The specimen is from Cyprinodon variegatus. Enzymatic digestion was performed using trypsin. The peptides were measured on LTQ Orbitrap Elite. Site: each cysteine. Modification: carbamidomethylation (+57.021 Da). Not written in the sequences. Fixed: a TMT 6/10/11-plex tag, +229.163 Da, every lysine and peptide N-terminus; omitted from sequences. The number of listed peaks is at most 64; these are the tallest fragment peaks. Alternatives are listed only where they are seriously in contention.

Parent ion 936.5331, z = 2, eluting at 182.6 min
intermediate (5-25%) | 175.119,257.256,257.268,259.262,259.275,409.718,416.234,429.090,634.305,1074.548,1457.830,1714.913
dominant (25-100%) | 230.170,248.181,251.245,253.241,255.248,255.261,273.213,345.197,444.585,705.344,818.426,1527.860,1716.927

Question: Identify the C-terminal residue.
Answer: Arginine (R).

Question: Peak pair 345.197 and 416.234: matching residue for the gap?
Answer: Gap 71.037: alanine (A), residue mass 71.037.

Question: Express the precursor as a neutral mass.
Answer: The m/z less the proton mass (1.00728), all multiplied by 2, is 1871.052 Da.

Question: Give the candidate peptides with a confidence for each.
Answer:
- N(+0.98)AMSALAANNLLLGLR, confident, 99%

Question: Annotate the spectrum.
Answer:
175.119 → y1
345.197 → b1
416.234 → b2
634.305 → b4
705.344 → b5
818.426 → b6
1074.548 → b9
230.170 → intact tag

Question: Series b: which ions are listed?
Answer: b1, b2, b4, b5, b6 and b9.

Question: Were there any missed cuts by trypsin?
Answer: No missed cleavages.

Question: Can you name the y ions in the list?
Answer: y1.